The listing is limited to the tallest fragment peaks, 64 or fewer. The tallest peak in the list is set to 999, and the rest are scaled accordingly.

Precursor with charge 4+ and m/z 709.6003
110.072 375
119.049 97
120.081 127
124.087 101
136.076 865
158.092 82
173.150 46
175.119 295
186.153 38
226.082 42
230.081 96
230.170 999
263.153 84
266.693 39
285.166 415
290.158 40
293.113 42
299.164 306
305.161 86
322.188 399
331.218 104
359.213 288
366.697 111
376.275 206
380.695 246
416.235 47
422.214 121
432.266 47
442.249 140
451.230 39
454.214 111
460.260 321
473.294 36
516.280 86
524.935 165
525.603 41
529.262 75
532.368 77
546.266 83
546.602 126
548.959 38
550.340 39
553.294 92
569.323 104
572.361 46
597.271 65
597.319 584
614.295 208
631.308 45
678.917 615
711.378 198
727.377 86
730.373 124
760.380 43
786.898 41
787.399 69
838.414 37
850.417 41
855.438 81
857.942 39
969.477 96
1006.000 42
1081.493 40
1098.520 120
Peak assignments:
  110.07 Imm-H
  120.08 Imm-F
  136.08 Imm-Y
  158.09 y1-NH3
  175.12 y1
  230.17 cleaved tag
  290.16 b3-H2O++
  293.11 internal YE
  299.16 b3++
  305.16 y2-NH3
  322.19 y2
  331.22 a1
  359.21 b1
  380.70 b4++
  432.27 a2
  442.25 b2-H2O
  451.23 y3
  454.21 b5++
  460.26 b2
  473.29 internal DK(+229.16)
  569.32 a3
  572.36 internal VDK(+229.16)
  597.27 y4-NH3
  597.32 b3
  614.30 y4
  727.38 y5
  760.38 b4
  838.41 y6-NH3
  855.44 y6
  857.94 y11++
  969.48 y7
  1081.49 y8-NH3
  1098.52 y8
Leading candidate: (+229.16)-ETHYM(+15.99)VDK(+229.16)C(+57.02)VENQIYEFR
Conf.: confident
Formula: C119[13C]8H193N29[15N]2O38S2; Calculated mass: 2834.3773 Da; Share of listed intensity explained: 65%; Bond coverage: 14 of 17; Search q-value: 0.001; Organism: Mus musculus

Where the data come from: The biological source of the sample is Mus musculus. Conditions of this sample: strain: C57BL/6 background; material: tibialis anterior muscle; health: mixed: healthy and Duchenne muscular dystrophy models; multiplexed genotypes: wild type, mdx, mdx52 (3 mice each); fraction: IEF fraction 69. Protease: trypsin. Measured on Q Exactive (HCD).